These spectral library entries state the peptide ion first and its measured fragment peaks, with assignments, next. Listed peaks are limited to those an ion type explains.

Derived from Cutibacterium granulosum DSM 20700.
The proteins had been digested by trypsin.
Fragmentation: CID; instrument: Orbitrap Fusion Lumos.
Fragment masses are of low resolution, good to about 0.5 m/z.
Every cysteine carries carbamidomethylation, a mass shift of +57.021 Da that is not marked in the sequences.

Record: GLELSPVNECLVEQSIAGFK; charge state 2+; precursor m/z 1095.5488
422.25 315 y(4)
472.21 251 a(5)
482.35 247 b(5)-H2O
500.31 263 b(5)
622.32 277 y(6)
750.44 500 y(7)
751.51 205 y(7) 13C
792.43 224 b(8)-H2O
793.60 149 b(8)-H2O 13C
846.36 338 y(15)²⁺
879.47 642 y(8)
880.46 415 y(8) 13C
889.68 398 y(16)²⁺
978.67 368 y(9)
979.66 158 y(9) 13C
1010.70 532 y(18)²⁺
1251.79 434 y(11)
1252.78 163 y(11) 13C
1293.68 143 b(12)-H2O
1294.76 189 b(12)-NH3
1380.78 144 y(12)
1381.81 156 y(12) 13C
1494.83 254 y(13)
1673.88 133 y(15)-NH3
1691.01 999 y(15)
1691.98 874 y(15) 13C
1777.96 154 y(16)
Confidence in the match: good

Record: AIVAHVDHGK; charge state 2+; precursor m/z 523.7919
185.14 108 b(2)
186.08 120 y(2)-H2O
204.20 99 y(2)
284.09 685 b(3)
341.27 568 y(3)
355.37 157 b(4)
382.30 144 y(7)²⁺
431.76 573 y(8)²⁺
438.21 89 y(4)-H2O
456.09 223 y(4)
492.34 347 b(5)
493.53 75 b(5) 13C
514.53 999 precursor-H2O²⁺
555.24 164 y(5)
591.42 125 b(6)
692.51 271 y(6)
706.55 512 b(7)
707.51 270 b(7) 13C
763.46 92 y(7)
843.49 294 b(8)
862.36 203 y(8)
Confidence in the match: firm